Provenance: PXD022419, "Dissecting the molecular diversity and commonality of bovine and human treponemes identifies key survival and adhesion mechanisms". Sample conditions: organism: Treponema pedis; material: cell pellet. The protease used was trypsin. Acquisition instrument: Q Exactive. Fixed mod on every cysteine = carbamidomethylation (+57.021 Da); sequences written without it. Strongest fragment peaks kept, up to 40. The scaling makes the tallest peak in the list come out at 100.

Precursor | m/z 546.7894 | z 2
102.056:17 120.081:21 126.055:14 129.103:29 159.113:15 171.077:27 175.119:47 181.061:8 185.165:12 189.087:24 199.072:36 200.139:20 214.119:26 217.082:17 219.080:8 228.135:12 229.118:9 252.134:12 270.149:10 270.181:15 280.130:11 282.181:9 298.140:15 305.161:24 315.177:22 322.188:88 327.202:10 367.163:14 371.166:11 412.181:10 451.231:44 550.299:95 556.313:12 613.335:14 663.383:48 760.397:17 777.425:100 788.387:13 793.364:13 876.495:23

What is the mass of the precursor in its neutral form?
It is 1091.564 Da, since (m/z − 1.00728) × 2 gives that value.

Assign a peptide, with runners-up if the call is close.
#1 ESVNIVEFR, probability 0.99

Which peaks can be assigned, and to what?
102.056 (a_1); 120.081 (imm. F); 175.119 (y_1); 189.087 (a_2); 199.072 (b_2-H2O); 200.139 (int(NI-CO)); 214.119 (int(VN)); 217.082 (b_2); 228.135 (int(NI)); 229.118 (int(VE)); 298.140 (b_3-H2O); 305.161 (y_2-NH3); 322.188 (y_2); 327.202 (int(VNI)); 412.181 (b_4-H2O); 451.231 (y_3); 550.299 (y_4); 663.383 (y_5); 760.397 (y_6-NH3); 777.425 (y_6); 876.495 (y_7)

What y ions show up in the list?
y1, y2, y3, y4, y5, y6 and y7.

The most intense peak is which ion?
m/z: 777.425 | Ion: y_6 | Description: the last 6 residues (NIVEFR), charge 1+

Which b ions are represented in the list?
b2.